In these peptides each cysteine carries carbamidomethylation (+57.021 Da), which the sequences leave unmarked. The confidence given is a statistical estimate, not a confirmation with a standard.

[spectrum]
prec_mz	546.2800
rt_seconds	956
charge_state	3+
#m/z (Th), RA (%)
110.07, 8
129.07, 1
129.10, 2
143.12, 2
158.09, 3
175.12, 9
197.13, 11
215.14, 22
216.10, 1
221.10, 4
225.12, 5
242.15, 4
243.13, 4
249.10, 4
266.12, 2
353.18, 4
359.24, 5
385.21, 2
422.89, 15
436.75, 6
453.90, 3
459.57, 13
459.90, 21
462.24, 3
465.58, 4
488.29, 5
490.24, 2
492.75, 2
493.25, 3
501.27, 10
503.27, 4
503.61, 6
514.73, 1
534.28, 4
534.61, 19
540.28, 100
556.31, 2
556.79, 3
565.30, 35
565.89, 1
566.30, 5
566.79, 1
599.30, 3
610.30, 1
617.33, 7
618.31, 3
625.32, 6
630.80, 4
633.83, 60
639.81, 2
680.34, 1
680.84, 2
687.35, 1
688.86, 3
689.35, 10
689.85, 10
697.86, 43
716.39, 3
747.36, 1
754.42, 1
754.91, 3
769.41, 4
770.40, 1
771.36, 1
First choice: ELQHQERQLAKEQ, fairly high
PTMs: none; Formula: C68H113N23O24; Calculated monoisotopic mass: 1635.8329 Da; Matched intensity: 70%; Cleavages seen: 7 of 12; Protein: Plasmalemma vesicle-associated protein (PLVAP, Q9BX97); Species: Homo sapiens; Neutral mass: 1635.818 Da; Stretches of unproven order: Q8-Q13
Peaks accounted for:
precursor-H2O 3+: 540.28
y10 2+: 633.83
y11 2+: 697.86
y9 2+: 565.30
a2: 215.14
y10 3+: 422.89
y11-NH3 2+ isotope: 689.85
y8 2+: 501.27
y11-NH3 2+: 689.35
H immonium: 110.07
y12 3+ isotope: 503.61
y10-NH3 2+: 625.32
y7 2+: 436.75
b2-H2O: 225.12
y12 3+: 503.27
internal LQ: 242.15
b3-H2O: 353.18
b2: 243.13
y11 3+: 465.58
y9-NH3 2+: 556.79
y6: 716.39
y11-H2O 2+: 688.86
y8-NH3 2+: 492.75
b4-H2O: 490.24
internal QH: 266.12
y1-H2O: 129.07

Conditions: The sample originates from Homo sapiens. Note that fragmentation was by HCD.